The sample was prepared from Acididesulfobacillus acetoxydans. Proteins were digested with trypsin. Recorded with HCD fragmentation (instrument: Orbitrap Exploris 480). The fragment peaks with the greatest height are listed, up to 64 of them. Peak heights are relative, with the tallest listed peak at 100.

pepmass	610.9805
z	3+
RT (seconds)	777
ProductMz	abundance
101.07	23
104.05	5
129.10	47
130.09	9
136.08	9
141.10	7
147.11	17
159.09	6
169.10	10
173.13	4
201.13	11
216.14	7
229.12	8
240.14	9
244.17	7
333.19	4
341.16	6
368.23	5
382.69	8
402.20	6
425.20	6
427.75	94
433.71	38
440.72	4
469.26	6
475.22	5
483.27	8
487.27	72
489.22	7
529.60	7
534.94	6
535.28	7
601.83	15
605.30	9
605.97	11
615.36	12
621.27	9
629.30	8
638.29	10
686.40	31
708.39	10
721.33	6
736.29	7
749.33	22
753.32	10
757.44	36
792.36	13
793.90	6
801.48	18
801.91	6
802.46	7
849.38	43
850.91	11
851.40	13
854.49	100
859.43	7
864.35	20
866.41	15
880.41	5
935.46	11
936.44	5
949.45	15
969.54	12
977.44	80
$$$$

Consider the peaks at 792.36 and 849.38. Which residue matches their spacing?
The separation is 57.02, consistent with glycine (G) at residue mass 57.02.

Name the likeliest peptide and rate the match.
* LDERDYGQPAAKPGWK (confident, 99%)

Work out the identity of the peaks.
101.07 is Imm-Q, 129.10 is y1-H2O, 130.09 is y1-NH3, 136.08 is Imm-Y, 141.10 is internal PA-CO, 147.11 is y1, 159.09 is Imm-W, 169.10 is internal PA, 201.13 is a2, 229.12 is b2, 240.14 is internal PAA, 333.19 is y2, 341.16 is internal PGW, 368.23 is internal PAAK, 425.20 is b7 2+, 427.75 is y8 2+, 469.26 is y4-H2O, 483.27 is y9-NH3 2+, 487.27 is y4, 489.22 is b8 2+, 534.94 is y14 3+, 535.28 is y14 3+ M+1, 605.30 is precursor-NH3 3+, 615.36 is y5, 629.30 is b5, 686.40 is y6, 757.44 is y7, 792.36 is b6, 801.91 is y14 2+, 849.38 is b7, 850.91 is y15-NH3 2+, 854.49 is y8, 859.43 is y15 2+, 949.45 is a8, 977.44 is b8